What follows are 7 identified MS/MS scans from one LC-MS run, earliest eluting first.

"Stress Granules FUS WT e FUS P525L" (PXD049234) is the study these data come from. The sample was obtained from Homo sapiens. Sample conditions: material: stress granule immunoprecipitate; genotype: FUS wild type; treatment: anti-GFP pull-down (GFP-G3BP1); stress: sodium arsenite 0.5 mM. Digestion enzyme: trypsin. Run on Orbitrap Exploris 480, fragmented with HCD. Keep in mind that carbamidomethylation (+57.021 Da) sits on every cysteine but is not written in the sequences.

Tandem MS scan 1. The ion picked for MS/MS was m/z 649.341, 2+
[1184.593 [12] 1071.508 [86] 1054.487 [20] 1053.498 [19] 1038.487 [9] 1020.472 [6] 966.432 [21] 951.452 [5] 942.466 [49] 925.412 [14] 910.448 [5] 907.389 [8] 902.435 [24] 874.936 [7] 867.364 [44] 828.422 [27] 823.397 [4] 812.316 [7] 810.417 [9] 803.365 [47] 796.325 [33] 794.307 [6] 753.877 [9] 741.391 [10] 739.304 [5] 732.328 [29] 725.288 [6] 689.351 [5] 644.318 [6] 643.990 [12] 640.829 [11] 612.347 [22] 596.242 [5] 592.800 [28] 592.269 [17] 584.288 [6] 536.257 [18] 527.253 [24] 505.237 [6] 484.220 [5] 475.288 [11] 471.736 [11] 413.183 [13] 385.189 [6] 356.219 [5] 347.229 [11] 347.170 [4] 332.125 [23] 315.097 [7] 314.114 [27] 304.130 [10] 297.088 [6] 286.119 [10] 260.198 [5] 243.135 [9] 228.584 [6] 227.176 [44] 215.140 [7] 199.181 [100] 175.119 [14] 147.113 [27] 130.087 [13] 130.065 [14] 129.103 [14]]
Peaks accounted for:
147.113: y1
260.198: y2
347.229: y3
475.288: y4
612.347: y5
741.391: y6
828.422: y7
942.466: y8
471.736: y8(2+)
1071.508: y9
536.257: y9(2+)
1184.593: y10
592.800: y10(2+)
227.176: b2
356.219: b3
823.397: b7
951.452: b8
1038.487: b9
129.103: y1-18
130.087: y1-17
810.417: y7-18
1053.498: y9-18
1054.487: y9-17
527.253: y9-18(2+)
584.288: y10-17(2+)
1020.472: b9-18
199.181: a2
640.829: precursor-17(2+)
215.140: internal-LE-28
243.135: internal-LE
Proposed sequence: LLENSEHQSIK, very strong, 99%
Molecular formula: C55H92N16O20; Bond coverage: 10 of 10

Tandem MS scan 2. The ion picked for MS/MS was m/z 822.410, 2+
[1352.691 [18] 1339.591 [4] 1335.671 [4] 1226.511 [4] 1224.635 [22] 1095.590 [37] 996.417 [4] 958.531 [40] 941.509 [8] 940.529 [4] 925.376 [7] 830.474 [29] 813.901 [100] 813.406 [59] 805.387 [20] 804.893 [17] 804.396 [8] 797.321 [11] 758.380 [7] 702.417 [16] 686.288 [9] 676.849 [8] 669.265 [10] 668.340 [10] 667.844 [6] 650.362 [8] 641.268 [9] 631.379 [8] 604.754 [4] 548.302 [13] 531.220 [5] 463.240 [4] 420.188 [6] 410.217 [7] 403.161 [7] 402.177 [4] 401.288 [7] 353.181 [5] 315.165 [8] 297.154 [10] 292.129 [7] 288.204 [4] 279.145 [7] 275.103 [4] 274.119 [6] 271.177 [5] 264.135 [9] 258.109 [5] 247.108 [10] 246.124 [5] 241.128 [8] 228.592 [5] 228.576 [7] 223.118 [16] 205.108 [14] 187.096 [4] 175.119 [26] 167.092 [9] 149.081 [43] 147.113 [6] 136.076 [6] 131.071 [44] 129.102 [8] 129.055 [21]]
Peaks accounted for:
175.119: y1
288.204: y2
401.288: y3
631.379: y5
702.417: y6
830.474: y7
958.531: y8
1095.590: y9
548.302: y9(2+)
1224.635: y10
1352.691: y11
676.849: y11(2+)
758.380: y12(2+)
292.129: b2
420.188: b3
686.288: b5
271.177: y2-17
940.529: y8-18
941.509: y8-17
1335.671: y11-17
667.844: y11-18(2+)
668.340: y11-17(2+)
274.119: b2-18
275.103: b2-17
402.177: b3-18
403.161: b3-17
531.220: b4-18
669.265: b5-17
797.321: b6-17
925.376: b7-17
996.417: b8-17
1226.511: b10-17
1339.591: b11-17
264.135: a2
813.406: precursor-18(2+)
813.901: precursor-17(2+)
258.109: internal-QE
136.076: imm Y
Proposed sequence: QYQEHQQATELLR, very strong, 99%
Molecular formula: C70H110N22O24; Bond coverage: 11 of 12

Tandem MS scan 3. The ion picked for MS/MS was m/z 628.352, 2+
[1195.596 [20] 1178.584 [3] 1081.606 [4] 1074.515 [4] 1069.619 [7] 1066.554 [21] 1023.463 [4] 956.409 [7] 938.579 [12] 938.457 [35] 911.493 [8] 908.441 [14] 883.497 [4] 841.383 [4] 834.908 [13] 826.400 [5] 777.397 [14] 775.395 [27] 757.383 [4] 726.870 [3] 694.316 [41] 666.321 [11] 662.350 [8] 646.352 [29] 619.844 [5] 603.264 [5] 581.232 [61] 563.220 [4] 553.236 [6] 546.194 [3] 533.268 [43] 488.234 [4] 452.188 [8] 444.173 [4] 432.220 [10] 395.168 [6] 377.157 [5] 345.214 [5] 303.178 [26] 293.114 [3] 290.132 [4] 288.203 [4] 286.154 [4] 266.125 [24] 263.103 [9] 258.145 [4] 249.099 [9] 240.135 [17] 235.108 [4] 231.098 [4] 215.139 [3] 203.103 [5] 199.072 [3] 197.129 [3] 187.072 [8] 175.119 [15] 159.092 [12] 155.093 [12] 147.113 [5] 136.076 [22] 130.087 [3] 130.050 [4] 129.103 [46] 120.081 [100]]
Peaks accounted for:
147.113: y1
345.214: y3
938.579: y8
1069.619: y9
911.493: b7
129.103: y1-18
130.087: y1-17
290.132: a2
883.497: a7
619.844: precursor-17(2+)
159.092: imm W
Proposed sequence: WMNIRPLPTK, strong, 90%
Molecular formula: C58H94N16O13S; Bond coverage: 4 of 9
Probable co-eluting peptide: HQEGEIFDTEKEKYEITEQR [z=4] - y1 175.119, b2 266.125, y2 303.178, b3 395.168, y3 432.220, b4 452.188, y4 533.268, b5 581.232, y5 646.352, b6 694.316, y6 775.395, b7 841.383, y7 938.457, b8 956.409, y8 1066.554, y9 1195.596

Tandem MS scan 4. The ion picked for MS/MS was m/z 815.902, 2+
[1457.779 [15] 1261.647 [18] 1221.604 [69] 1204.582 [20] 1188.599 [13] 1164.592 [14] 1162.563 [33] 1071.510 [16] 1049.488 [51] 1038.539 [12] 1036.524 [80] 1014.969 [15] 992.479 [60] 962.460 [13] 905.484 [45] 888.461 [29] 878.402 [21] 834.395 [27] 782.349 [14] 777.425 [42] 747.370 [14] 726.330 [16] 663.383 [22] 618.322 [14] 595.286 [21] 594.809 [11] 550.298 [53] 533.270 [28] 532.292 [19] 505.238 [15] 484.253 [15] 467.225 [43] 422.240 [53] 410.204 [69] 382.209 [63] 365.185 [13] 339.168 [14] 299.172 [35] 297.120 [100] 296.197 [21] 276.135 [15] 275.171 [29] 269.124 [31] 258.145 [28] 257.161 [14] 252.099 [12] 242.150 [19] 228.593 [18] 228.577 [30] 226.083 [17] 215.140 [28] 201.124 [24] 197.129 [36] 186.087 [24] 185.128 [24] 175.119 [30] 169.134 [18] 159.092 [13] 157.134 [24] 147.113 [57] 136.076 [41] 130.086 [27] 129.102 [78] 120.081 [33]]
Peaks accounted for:
147.113: y1
275.171: y2
422.240: y3
550.298: y4
663.383: y5
777.425: y6
905.484: y7
1036.524: y8
1164.592: y9
1221.604: y10
226.083: b2
297.120: b3
410.204: b4
467.225: b5
595.286: b6
726.330: b7
129.102: y1-18
130.086: y1-17
257.161: y2-18
258.145: y2-17
532.292: y4-18
533.270: y4-17
888.461: y7-17
1204.582: y10-17
269.124: a3
382.209: a4
157.134: internal-AL-28
185.128: internal-AL
186.087: internal-NA
242.150: internal-IQ
276.135: internal-QF
299.172: internal-NAL
484.253: internal-QNIQ
120.081: imm F
Proposed sequence: [Gln->pyro-Glu]-QNALGQMQNIQFQK, very strong, 99%
Molecular formula: C70H111N21O22S; Bond coverage: 12 of 13

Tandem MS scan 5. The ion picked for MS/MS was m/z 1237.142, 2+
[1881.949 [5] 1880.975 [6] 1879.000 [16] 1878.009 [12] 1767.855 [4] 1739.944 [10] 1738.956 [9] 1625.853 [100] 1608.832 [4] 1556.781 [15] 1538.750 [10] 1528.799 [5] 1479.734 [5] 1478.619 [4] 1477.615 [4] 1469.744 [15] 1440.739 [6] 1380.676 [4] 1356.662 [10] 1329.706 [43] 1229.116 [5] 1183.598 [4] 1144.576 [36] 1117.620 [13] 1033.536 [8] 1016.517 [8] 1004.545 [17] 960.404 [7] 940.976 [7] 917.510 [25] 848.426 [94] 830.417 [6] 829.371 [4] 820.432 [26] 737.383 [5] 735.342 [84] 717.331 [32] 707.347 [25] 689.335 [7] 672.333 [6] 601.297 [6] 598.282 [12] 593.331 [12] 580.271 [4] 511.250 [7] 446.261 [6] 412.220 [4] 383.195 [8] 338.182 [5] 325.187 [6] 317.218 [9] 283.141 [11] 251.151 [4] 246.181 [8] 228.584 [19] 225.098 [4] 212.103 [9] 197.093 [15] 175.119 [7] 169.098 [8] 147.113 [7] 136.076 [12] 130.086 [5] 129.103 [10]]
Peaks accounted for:
147.113: y1
246.181: y2
317.218: y3
446.261: y4
593.331: y5
917.510: y8
1004.545: y9
1117.620: y10
1329.706: y12
1528.799: y14
1625.853: y15
1738.956: y16
383.195: b4
511.250: b5
598.282: b6
735.342: b7
848.426: b8
1016.517: b10
1144.576: b11
1356.662: b13
1469.744: b14
1556.781: b15
1767.855: b17
940.976: b18(2+)
129.103: y1-18
130.086: y1-17
1440.739: y13-17
1608.832: y15-17
580.271: b6-18
717.331: b7-18
830.417: b8-18
1538.750: b15-18
707.347: a7
820.432: a8
169.098: internal-PA
212.103: internal-PN
225.098: internal-SH
251.151: internal-HL
325.187: internal-PNI
338.182: internal-SHL
412.220: internal-ISPN
601.297: internal-PNIFE
672.333: internal-PNIFEA
Proposed sequence: [Gln->pyro-Glu]-QSLAQSHLPAQPDISPNIFEAVK, very strong, 99%
Molecular formula: C111H173N29O35; Bond coverage: 17 of 22

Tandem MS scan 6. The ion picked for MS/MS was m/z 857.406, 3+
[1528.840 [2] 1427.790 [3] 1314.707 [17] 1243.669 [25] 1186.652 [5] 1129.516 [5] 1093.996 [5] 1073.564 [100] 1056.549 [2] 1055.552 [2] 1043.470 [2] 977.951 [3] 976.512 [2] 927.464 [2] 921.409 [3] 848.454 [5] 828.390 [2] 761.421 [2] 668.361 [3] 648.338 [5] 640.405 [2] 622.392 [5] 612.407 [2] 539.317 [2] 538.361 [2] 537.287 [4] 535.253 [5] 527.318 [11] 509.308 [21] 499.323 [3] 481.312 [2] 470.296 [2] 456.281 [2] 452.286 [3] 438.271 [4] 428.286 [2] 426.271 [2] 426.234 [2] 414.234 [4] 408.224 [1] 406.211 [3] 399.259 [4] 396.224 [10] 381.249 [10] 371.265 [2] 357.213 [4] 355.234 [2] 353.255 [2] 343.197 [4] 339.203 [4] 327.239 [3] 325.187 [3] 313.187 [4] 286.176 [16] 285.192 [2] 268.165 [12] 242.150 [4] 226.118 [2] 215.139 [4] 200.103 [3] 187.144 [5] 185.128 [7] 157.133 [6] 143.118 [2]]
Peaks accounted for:
921.409: y15(2+)
977.951: y16(2+)
1043.470: y17(2+)
1093.996: y18(2+)
1129.516: y19(2+)
200.103: b3
313.187: b4
285.192: a4
Proposed sequence: AAGLATMISTMRPDIDNMDEYVR, strong, 90%
Molecular formula: C107H176N30O37S3; Bond coverage: 6 of 22
Probable co-eluting peptide: AITIAGIPQSIIECVK [z=2] - b2 185.128, b3 286.176, b4 399.259, y3 406.211, b5 470.296, b6 527.318, y4 535.253, b7 640.405, y5 648.338, y6 761.421, y7 848.454, y8 976.512, y9 1073.564, y10 1186.652, y11 1243.669, y12 1314.707, y13 1427.790, y14 1528.840

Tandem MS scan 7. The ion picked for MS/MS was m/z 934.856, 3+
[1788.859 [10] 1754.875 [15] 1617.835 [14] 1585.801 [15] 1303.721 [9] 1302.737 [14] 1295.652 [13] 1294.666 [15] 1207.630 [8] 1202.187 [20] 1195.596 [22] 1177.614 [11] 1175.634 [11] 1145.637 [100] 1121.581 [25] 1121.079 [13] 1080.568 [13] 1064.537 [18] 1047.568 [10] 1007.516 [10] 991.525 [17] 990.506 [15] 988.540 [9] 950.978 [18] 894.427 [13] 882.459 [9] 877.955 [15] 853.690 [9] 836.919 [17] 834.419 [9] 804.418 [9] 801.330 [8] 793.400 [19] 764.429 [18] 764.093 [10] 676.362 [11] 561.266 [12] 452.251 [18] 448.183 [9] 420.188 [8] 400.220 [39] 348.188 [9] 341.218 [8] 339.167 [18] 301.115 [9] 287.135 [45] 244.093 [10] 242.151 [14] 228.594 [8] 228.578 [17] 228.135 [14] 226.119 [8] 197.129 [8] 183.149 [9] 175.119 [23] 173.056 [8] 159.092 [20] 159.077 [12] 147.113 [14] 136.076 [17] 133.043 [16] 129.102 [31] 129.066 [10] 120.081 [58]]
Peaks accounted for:
175.119: y1
1302.737: y11
1617.835: y14
877.955: y15(2+)
1047.568: y18(2+)
1145.637: y20(2+)
1202.187: y21(2+)
159.077: b2
287.135: b3
400.220: b4
Proposed sequence: SAQLLPVLLLHAEDHATQHLEVVLR, strong, 90%
Molecular formula: C126H208N36O36; Bond coverage: 9 of 24